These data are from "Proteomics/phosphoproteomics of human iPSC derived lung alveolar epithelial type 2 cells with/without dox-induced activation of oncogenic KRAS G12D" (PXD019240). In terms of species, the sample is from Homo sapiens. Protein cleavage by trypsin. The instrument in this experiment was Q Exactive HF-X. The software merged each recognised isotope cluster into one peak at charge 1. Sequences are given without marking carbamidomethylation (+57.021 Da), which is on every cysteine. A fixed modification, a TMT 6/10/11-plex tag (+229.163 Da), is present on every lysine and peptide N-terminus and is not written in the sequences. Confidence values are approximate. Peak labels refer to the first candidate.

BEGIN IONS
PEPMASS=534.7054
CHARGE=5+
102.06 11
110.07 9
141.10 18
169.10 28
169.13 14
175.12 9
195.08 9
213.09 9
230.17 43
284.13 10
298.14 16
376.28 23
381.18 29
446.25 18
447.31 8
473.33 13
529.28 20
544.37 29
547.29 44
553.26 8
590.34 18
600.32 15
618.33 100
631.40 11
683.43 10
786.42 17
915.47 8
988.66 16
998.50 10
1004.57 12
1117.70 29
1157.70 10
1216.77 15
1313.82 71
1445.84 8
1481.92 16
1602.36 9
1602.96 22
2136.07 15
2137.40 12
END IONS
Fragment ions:
* 376.28 = y1+ +K
* 447.31 = y2+ +A
* 544.37 = y3+ +P
* 631.40 = y4+ +S
* 988.66 = y5+ +K
* 1117.70 = y6+ +E
* 1216.77 = y7+ +V
* 1313.82 = y8+ +P
* 1481.92 = y10+ +PA
* 446.25 = b2+ +SE
* 547.29 = b3+ +T
* 618.33 = b4+ +A
* 786.42 = b6+ +PA
* 915.47 = b7+ +E
* 529.28 = b3-H2O+
* 600.32 = b4-H2O+
* 998.50 = b8-H2O+
* 590.34 = a4+
* 141.10 = int AP-CO
* 169.10 = int AP
* 298.14 = int PAE
* 683.43 = int PVEK
* 102.06 = imm. E
* 230.17 = intact tag
Leading candidate: SETAPAETATPAPVEKSPAK
How sure: almost certain
Next best: none
Bonds covered: 14 of 19 | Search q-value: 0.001 | From protein: Histone H1.5 (H1-5, P16401) | Observed mass: 2668.491 Da | Order not shown by the fragments: S1-E2, P5-A6, T8-T10, P11-A12